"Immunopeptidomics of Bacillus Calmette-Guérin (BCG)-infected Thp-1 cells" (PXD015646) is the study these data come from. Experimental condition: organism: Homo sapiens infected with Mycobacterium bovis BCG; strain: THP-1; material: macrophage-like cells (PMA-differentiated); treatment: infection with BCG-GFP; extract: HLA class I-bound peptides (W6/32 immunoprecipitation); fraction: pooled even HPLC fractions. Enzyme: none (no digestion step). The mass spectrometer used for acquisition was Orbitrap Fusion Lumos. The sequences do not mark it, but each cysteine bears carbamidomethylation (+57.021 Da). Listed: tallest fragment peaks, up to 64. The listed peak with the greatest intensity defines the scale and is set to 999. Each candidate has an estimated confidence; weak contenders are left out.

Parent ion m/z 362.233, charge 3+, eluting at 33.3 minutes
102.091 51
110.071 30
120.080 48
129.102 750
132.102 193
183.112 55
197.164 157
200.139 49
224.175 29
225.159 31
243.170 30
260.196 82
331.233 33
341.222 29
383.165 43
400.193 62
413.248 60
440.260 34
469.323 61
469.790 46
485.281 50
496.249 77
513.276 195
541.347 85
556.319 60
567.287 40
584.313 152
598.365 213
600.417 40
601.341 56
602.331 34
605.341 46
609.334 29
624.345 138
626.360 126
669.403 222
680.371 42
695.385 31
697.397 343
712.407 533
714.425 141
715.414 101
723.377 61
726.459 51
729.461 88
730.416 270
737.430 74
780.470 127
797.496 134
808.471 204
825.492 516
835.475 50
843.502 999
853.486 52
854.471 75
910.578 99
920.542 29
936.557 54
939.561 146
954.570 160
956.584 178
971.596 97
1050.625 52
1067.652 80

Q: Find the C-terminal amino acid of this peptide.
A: L/I = leucine or isoleucine.

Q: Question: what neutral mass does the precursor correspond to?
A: 1083.677 Da, calculated as (m/z − 1.00728) × 3.

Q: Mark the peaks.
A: 132.102 y1 +L, 260.196 y2 +K, 331.233 y3 +A, 600.417 y5 +RL, 729.461 y6 +E, 843.502 y7 +N, 956.584 y8 +L, 825.492 b7, 413.248 b7^2+, 243.170 y2-NH3, 939.561 y8-NH3, 469.790 y8-H2O^2+, 224.175 b2-H2O, 225.159 b2-NH3, 624.345 b5-NH3, 737.430 b6-NH3, 808.471 b7-NH3, 936.557 b8-NH3, 797.496 a7, 400.193 int(NER), 469.323 int(RLAK), 513.276 int(LNER)

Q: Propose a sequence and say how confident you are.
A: KLNERLAKL - firm

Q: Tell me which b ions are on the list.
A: b7.

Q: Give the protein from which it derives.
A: 60 kDa heat shock protein, mitochondrial (HSPD1, P10809, Homo sapiens), residues 389 to 397.